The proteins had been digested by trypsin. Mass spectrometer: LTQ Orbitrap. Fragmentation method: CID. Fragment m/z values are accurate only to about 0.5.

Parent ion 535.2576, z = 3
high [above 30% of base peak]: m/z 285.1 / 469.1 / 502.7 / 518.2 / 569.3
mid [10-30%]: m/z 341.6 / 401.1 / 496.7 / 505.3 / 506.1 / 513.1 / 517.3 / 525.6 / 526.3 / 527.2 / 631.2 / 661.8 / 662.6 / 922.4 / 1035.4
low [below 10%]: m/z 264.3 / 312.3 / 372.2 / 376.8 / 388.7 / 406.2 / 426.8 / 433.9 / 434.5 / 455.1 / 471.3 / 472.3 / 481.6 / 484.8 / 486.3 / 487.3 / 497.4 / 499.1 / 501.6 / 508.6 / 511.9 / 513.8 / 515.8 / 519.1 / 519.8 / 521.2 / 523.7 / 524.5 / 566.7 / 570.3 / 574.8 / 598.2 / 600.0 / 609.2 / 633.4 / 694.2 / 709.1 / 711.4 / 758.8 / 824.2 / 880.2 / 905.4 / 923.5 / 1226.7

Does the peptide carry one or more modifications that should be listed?
Yes, it has phosphorylation on S5.

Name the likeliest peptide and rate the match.
  LRMQS(+79.97)PELPAPER, almost certain, 98%

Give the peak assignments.
y4 = 472.3, y5 = 569.3, y5^2 = 285.1, y6^2 = 341.6, y7^2 = 406.2, b7 = 922.4, b8 = 1035.4, b8^2 = 518.2, b9^2 = 566.7, b5-H3PO4 = 598.2, b7-H3PO4 = 824.2, b8-H3PO4^2 = 469.1, y3 or b3 = 401.1, y4-NH3 or y8^2 = 455.1, precursor-H3PO4^3 = 502.7, y5 isotope = 570.3, b7 isotope = 923.5